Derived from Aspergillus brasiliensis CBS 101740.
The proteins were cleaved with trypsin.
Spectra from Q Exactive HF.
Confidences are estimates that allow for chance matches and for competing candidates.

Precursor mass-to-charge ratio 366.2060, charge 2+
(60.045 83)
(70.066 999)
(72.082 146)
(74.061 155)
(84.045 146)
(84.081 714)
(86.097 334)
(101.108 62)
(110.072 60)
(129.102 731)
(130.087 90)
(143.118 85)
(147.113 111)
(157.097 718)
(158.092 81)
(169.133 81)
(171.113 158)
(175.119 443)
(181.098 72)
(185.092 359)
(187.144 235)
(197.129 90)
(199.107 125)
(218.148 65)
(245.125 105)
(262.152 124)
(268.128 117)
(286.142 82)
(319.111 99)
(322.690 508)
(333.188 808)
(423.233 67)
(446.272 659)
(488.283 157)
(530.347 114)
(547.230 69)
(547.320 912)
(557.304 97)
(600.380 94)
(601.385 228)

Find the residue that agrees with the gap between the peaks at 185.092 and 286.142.
Here the gap is 101.050, a match for threonine (T) with its residue mass of 101.048.

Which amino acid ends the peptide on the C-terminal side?
Arginine, written R.

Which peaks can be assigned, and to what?
60.045 a1; 70.066 imm P; 74.061 imm T; 86.097 imm L/I; 157.097 a2; 158.092 y1-NH3; 171.113 internal PT-CO; 175.119 y1; 181.098 internal PT-H2O; 185.092 b2; 199.107 internal PT; 245.125 y2-NH3; 262.152 y2; 268.128 b3-H2O; 286.142 b3; 322.690 y6++; 333.188 y3; 446.272 y4; 547.320 y5

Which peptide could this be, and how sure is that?
SPTIASR (very high, 99%)

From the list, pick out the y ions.
y1, y2, y3, y4, y5 and y6.

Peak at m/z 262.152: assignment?
That peak, m/z 262.152, is y2: the last 2 residues (SR), charge 1+.

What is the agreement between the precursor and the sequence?
theoretical_mz=366.2060; error=+0.1 ppm.

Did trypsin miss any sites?
Zero missed sites.